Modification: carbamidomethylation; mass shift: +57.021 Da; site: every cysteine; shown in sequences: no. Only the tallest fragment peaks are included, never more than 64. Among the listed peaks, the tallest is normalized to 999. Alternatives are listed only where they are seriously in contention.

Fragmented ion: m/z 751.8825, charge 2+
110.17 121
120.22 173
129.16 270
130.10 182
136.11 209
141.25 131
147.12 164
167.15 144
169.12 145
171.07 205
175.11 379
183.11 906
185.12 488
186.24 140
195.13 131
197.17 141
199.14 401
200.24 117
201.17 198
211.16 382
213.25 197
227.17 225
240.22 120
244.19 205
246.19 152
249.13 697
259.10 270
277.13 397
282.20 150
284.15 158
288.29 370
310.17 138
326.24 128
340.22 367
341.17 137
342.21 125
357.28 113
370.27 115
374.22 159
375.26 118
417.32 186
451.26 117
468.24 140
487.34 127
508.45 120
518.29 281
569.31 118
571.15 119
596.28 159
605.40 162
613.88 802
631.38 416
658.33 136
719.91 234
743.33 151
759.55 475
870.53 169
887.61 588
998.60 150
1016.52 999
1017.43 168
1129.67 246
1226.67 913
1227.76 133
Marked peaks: 120.22: a1 | 175.11: y1 | 249.13: a2 | 259.10: b2-18 | 277.13: b2 | 288.29: y2 | 374.22: b3 | 417.32: y3 | 487.34: b4 | 518.29: y4 | 613.88: y10^2 | 631.38: y5 | 759.55: y6 | 870.53: y7-17 | 887.61: y7 | 1016.52: y8 | 1017.43: y8 M+1 | 1129.67: y9 | 1226.67: y10 | 1227.76: y10 M+1
Possible peptides:
  M[+15.9949]EPIEQQLTELR (confidence 99%)
Calculated monoisotopic mass: 1501.7446 Da
Error: +3.9 ppm
Matched intensity: 48%
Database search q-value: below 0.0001
Measured neutral mass: 1501.750 Da
Residues whose order the peaks leave open: M1-E2

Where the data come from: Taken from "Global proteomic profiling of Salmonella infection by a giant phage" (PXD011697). Source organism: Salmonella phage SPN3US. Conditions of this sample: material: cells; medium: M9CA medium with glucose. Peptides were produced with trypsin as the protease. The data come from Orbitrap Fusion Lumos. Expect fragment mass errors of up to 0.5 m/z.